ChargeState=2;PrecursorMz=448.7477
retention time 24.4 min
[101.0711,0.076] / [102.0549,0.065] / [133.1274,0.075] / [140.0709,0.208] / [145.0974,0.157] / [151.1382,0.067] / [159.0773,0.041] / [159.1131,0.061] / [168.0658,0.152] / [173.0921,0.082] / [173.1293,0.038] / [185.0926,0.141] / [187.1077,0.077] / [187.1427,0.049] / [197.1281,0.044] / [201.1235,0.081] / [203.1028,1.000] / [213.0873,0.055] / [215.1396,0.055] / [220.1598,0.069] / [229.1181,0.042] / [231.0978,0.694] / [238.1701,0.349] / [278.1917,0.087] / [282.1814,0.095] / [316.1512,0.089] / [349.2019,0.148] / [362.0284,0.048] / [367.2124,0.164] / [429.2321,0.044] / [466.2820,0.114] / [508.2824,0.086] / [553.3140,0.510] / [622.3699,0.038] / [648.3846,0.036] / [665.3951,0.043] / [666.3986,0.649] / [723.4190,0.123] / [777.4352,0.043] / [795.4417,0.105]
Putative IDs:
#1 TEISVESK[Label:2H(4)] (0.99)
Elemental formula: C37H61[2H]4N9O16; Monoisotopic mass: 895.4800 Da; Mass error: +0.9 ppm; Share of listed intensity explained: 75%; Measured neutral mass: 895.481 Da
Peak identities: 102.05 -> imm E, 133.13 -> y1-H2O, 151.14 -> y1, 159.11 -> SV-CO internal, 173.13 -> IS-CO internal, 187.11 -> SV internal, 201.12 -> IS internal, 203.10 -> a2, 213.09 -> b2-H2O, 220.16 -> y2-H2O, 229.12 -> VE internal, 231.10 -> b2, 238.17 -> y2, 316.15 -> SVE internal, 349.20 -> y3-H2O, 367.21 -> y3, 429.23 -> EISV internal, 466.28 -> y4, 553.31 -> y5, 648.38 -> y6-H2O, 666.40 -> y6, 777.44 -> y7-H2O, 795.44 -> y7

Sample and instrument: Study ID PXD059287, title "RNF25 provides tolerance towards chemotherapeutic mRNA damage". The sample analysed here came from Homo sapiens. The sample: strain: HAP1; material: cells; dose: 5 µM; time: 4 hours; extract: diGly (ubiquitin remnant) peptide enrichment. The digestion used trypsin. Fragmentation by HCD; spectra measured on Q Exactive Plus.